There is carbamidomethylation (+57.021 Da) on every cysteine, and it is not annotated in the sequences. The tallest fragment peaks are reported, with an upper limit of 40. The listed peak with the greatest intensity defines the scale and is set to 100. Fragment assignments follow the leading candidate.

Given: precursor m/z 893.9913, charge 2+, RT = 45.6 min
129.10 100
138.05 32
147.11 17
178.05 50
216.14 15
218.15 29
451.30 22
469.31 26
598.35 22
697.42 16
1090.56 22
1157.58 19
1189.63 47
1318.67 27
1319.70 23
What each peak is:
m/z 129.10: y1-H2O
m/z 147.11: y1
m/z 218.15: y2
m/z 451.30: b5-H2O
m/z 469.31: b5
m/z 598.35: b6
m/z 697.42: b7
m/z 1090.56: y10
m/z 1157.58: b11
m/z 1189.63: y11
m/z 1318.67: y12
Peptide matches:
1. AGVKLEVANM[Oxidation]QAELVAK [fairly confident, 90%]
Modified residues: oxidation on M10
Elemental formula: C77H135N21O25S
Precursor error: +1.2 ppm
Matched intensity: 75%
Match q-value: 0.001
Protein match: Apolipoprotein B-100 (APOB, P04114)
Position in protein: 860-876
Species: Homo sapiens
Measured neutral mass: 1785.968 Da
Stretches of unproven order: A1-L5, A8-Q11, A12-V15

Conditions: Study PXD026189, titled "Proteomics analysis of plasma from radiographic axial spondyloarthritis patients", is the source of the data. Organism: Homo sapiens. Conditions of this sample: material: depleted plasma; treatment: adalimumab; clinical group: axial spondyloarthritis, responder. The protease here was trypsin. Instrument of acquisition: Q Exactive HF.